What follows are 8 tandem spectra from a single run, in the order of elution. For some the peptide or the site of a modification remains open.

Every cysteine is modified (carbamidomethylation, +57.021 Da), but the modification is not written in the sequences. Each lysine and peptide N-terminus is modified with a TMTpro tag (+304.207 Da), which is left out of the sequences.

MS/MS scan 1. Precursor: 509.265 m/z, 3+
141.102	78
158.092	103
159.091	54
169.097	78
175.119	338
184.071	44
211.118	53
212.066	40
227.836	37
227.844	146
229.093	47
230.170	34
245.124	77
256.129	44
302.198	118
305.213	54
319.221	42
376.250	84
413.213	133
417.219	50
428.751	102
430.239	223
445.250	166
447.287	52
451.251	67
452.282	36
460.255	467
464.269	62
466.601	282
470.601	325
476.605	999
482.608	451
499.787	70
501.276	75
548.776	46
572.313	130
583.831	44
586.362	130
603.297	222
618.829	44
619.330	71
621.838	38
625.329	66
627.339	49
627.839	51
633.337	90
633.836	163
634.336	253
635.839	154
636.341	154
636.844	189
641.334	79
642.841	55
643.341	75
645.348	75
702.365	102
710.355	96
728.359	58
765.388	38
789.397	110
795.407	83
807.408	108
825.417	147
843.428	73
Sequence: AARPSS(ph)AAPASR - 85%; else AARPS(ph)SAAPASR - 10%
Peak annotations (best match): y_1-NH3 at 158.092, y_1 at 175.119, y_2-NH3 at 245.124, int(PAS) at 256.129, b_3 2+ at 302.198, whole tag at 305.213, b_1 at 376.250, y_4-NH3 at 413.213, b_6-H3PO4 2+ at 428.751, y_4 at 430.239, b_2 at 447.287, b_7-H3PO4 2+ at 464.269, prec-H3PO4 3+ at 476.605, b_8-H3PO4 2+ at 499.787, y_5 at 501.276, b_8 2+ at 548.776, y_6 at 572.313, b_10-H3PO4 2+ at 583.831, b_3-NH3 at 586.362, y_7-H3PO4 at 641.334, y_8-H3PO4 at 728.359, y_9-H3PO4 at 825.417

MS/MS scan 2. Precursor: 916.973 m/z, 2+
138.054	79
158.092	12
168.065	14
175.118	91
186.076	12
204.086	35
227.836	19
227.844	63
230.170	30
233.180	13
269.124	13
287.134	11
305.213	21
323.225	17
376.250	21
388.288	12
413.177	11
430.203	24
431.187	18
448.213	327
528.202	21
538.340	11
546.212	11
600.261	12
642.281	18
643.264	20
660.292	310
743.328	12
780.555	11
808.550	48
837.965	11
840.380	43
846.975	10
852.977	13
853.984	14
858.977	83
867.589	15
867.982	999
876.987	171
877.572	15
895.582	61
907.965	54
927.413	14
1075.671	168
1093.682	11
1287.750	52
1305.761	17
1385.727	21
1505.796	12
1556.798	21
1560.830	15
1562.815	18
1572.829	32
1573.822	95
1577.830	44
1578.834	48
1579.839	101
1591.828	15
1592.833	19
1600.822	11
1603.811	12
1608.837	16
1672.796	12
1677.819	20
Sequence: AKSPT(ph)PDGSER - 99%
Peak annotations: y_1-NH3 at 158.092, y_1 at 175.118, y_2-NH3 at 287.134, whole tag at 305.213, b_1 at 376.250, y_4-H2O at 430.203, y_4-NH3 at 431.187, y_4 at 448.213, b_5-H3PO4 2+ at 538.340, y_5-NH3 at 546.212, y_6-H2O at 642.281, y_6-NH3 at 643.264, y_6 at 660.292, y_7-H3PO4 at 743.328, a_2 at 780.555, b_2 at 808.550, y_8-H3PO4 at 840.380, a_3 at 867.589, prec-H3PO4 2+ at 867.982, b_3-H2O at 877.572, b_3 at 895.582, prec-H2O 2+ at 907.965, y_9-H3PO4 at 927.413, b_5-H3PO4 at 1075.671, b_7-H3PO4 at 1287.750, b_7 at 1385.727

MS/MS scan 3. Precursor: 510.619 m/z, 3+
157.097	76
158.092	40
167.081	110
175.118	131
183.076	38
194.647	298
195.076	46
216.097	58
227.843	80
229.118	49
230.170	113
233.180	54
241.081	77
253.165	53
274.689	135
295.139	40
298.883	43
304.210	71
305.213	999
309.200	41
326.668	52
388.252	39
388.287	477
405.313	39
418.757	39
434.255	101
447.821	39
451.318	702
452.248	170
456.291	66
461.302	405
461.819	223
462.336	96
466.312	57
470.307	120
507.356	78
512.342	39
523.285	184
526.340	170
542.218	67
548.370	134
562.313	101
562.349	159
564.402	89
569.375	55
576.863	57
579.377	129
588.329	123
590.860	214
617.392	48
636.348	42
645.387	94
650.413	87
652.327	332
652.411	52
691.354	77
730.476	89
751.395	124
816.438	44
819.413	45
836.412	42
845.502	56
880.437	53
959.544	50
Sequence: M(ox)AEVEAQK - 99%
Peak annotations: whole tag at 305.213, y_1 at 451.318, b_1 at 452.248, b_2 at 523.285, y_2-NH3 at 562.349, y_2 at 579.377, b_3-CH4SO at 588.329, y_3 at 650.413, b_3 at 652.327, b_4 at 751.395, b_5-CH4SO at 816.438, b_5 at 880.437

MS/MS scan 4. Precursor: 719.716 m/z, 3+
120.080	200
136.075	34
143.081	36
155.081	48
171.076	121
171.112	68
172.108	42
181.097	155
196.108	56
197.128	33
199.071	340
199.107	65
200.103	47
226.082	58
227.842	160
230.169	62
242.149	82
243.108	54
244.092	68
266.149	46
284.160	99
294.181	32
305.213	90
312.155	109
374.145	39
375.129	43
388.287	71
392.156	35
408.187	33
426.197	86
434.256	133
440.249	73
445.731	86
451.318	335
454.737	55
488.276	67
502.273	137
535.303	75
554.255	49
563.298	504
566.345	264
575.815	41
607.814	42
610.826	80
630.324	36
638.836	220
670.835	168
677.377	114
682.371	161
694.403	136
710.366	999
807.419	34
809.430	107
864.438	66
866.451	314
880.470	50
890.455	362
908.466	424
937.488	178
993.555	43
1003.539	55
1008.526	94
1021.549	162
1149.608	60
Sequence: EEFPTLQAAGDQDK - 99%
Peak annotations: imm F at 120.080, int(AA) at 143.081, int(PT-CO) at 171.112, int(QA-CO) at 172.108, int(PT-H2O) at 181.097, int(PT) at 199.107, int(QA) at 200.103, int(LQ) at 242.149, int(DQ) at 244.092, whole tag at 305.213, b_1 at 434.256, int(PTLQ) at 440.249, y_1 at 451.318, a_2 at 535.303, b_2 at 563.298, y_2 at 566.345, y_3-NH3 at 677.377, a_3 at 682.371, y_3 at 694.403, b_3 at 710.366, b_4 at 807.419, y_4 at 809.430, y_5 at 866.451, a_5 at 880.470, b_5-H2O at 890.455, b_5 at 908.466, y_6 at 937.488, a_6 at 993.555, b_6-H2O at 1003.539, y_7 at 1008.526, b_6 at 1021.549, b_7 at 1149.608

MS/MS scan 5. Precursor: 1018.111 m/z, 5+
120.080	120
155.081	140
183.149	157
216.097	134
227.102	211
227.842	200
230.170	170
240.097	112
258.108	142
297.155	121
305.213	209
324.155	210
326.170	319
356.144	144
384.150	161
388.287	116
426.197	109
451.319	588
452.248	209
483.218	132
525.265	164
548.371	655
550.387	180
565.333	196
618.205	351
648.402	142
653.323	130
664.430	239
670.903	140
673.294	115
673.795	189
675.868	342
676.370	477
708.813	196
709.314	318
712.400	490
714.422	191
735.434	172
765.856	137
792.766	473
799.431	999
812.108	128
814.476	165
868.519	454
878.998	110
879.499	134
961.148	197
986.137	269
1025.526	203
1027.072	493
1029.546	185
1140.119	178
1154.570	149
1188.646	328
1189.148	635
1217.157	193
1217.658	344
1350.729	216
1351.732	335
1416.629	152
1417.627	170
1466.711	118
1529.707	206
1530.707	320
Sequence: M(ox)LFSPEEM(ox)DLSQEQPLDAQQGPPEPAQESLSGSESKPK - 90%
Peak annotations: imm F at 120.080, int(PAQ) at 297.155, whole tag at 305.213, int(PPE) at 324.155, int(PLD) at 326.170, int(PEE) at 356.144, int(EPAQ) at 426.197, y_1 at 451.319, b_1 at 452.248, int(QEQP) at 483.218, int(PLDAQ) at 525.265, y_2 at 548.371, b_2 at 565.333, int(PEEM(ox)D) at 618.205, b_3-CH4SO at 648.402, int(PLDAQQ) at 653.323, y_7 2+ at 670.903, b_3 at 712.400, y_8 2+ at 714.422, b_4-CH4SO at 735.434, y_17 3+ at 792.766, b_4 at 799.431, y_10 2+ at 814.476, y_11 2+ at 878.998, y_11 2+ 13C at 879.499, b_6 at 1025.526, y_14 2+ at 1027.072, y_16 2+ at 1140.119, b_7 at 1154.570, y_17 2+ at 1188.646, y_17 2+ 13C at 1189.148, y_18 2+ at 1217.157, y_18 2+ 13C at 1217.658, b_9 at 1416.629, b_9 13C at 1417.627, b_10 at 1529.707, b_10 13C at 1530.707

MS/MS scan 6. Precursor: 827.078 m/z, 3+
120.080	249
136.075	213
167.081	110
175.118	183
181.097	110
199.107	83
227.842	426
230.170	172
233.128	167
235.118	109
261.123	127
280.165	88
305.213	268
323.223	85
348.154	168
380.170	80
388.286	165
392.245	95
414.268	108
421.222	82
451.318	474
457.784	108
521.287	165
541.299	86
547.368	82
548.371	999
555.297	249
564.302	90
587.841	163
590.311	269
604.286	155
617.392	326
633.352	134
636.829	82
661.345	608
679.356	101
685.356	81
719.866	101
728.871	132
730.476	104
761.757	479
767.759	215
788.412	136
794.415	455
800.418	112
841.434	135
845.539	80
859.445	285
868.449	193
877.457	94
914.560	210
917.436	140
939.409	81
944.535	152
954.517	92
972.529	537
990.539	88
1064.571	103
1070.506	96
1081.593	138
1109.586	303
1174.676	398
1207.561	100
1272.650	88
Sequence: SES(ph)APTLHPYSPLS(ph)PK - 65%; else SESAPT(ph)LHPYSPLS(ph)PK - 30%
Peak annotations (best match): imm Y at 136.075, int(PT-H2O) at 181.097, int(PT) at 199.107, int(PY-CO) at 233.128, int(HP) at 235.118, int(PY) at 261.123, whole tag at 305.213, int(PYS) at 348.154, b_1 at 392.245, y_5-H3PO4 2+ at 414.268, y_1 at 451.318, y_6-H3PO4 2+ at 457.784, b_2 at 521.287, y_2 at 548.371, b_8-H3PO4 2+ at 555.297, y_8-H3PO4 2+ at 587.841, b_3-H3PO4 at 590.311, b_8 2+ at 604.286, y_3-H3PO4 at 617.392, y_8 2+ at 636.829, b_4-H3PO4 at 661.345, b_10-H3PO4 2+ at 685.356, b_11-H3PO4 2+ at 728.871, y_4-H3PO4 at 730.476, prec-H3PO4 3+ at 794.415, b_6-H3PO4 at 859.445, y_6-H3PO4 at 914.560, b_14-H3PO4 2+ at 917.436, b_6-H2O at 939.409, b_7-H3PO4 at 972.529, b_7 at 1070.506, b_8-H3PO4 at 1109.586, y_8-H3PO4 at 1174.676, b_8 at 1207.561, y_8 at 1272.650

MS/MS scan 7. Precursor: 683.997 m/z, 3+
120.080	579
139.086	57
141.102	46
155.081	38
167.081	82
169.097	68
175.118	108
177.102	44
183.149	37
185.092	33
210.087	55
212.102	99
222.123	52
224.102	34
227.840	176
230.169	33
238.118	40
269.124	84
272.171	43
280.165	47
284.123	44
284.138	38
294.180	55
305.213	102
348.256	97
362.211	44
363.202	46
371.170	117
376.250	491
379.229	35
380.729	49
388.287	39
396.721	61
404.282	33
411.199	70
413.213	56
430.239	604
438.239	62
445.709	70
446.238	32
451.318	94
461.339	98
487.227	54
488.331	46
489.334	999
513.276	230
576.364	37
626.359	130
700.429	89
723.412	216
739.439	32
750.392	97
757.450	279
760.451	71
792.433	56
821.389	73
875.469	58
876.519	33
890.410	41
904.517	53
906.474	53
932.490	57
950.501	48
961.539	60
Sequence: AIPNGFGTS(ph)PLT(ph)PSAR - 98%
Peak annotations: imm F at 120.080, int(PS-H2O) at 167.081, y_1 at 175.118, int(PS) at 185.092, int(PN) at 212.102, int(PNG) at 269.124, whole tag at 305.213, a_1 at 348.256, y_7-H3PO4 2+ at 362.211, b_1 at 376.250, y_7 2+ at 411.199, y_4-NH3 at 413.213, y_4 at 430.239, y_8-H3PO4 2+ at 445.709, a_2 at 461.339, b_2 at 489.334, y_5-H3PO4 at 513.276, y_6-H3PO4 at 626.359, b_4 at 700.429, y_7-H3PO4 at 723.412, b_5-H2O at 739.439, b_5 at 757.450, y_7 at 821.389, a_6 at 876.519, y_8-H3PO4 at 890.410, b_6 at 904.517, b_7 at 961.539

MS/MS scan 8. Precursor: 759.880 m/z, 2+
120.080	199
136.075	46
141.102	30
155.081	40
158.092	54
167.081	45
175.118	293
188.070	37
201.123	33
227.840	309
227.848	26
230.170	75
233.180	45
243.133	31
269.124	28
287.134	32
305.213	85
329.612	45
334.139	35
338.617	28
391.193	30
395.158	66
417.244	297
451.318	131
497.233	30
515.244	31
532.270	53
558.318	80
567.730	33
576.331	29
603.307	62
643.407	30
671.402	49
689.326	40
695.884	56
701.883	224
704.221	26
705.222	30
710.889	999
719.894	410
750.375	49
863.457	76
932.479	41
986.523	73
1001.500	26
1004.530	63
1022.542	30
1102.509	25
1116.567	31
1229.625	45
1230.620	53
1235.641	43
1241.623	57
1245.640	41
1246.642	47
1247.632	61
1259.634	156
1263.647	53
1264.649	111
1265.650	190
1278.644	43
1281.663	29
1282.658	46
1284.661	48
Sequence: PSS(ph)LFADLER - 90%; else PS(ph)SLFADLER - 5%
Peak annotations (best match): imm F at 120.080, y_1-NH3 at 158.092, y_1 at 175.118, int(LE) at 243.133, y_2-NH3 at 287.134, whole tag at 305.213, int(FAD) at 334.139, y_3 at 417.244, y_4-NH3 at 515.244, y_4 at 532.270, b_3-H3PO4 at 558.318, y_5 at 603.307, b_4-H3PO4 at 671.402, prec-H3PO4 2+ at 710.889, y_6 at 750.375, y_7 at 863.457, y_8-H3PO4 at 932.479, b_7-H3PO4 at 1004.530, b_7 at 1102.509

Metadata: In terms of species, the sample is from Homo sapiens. Conditions of this sample: method: TMTpro 18-plex, Orbitrap HCD MS2. Enzyme: trypsin. Tandem mass spectra were obtained by HCD.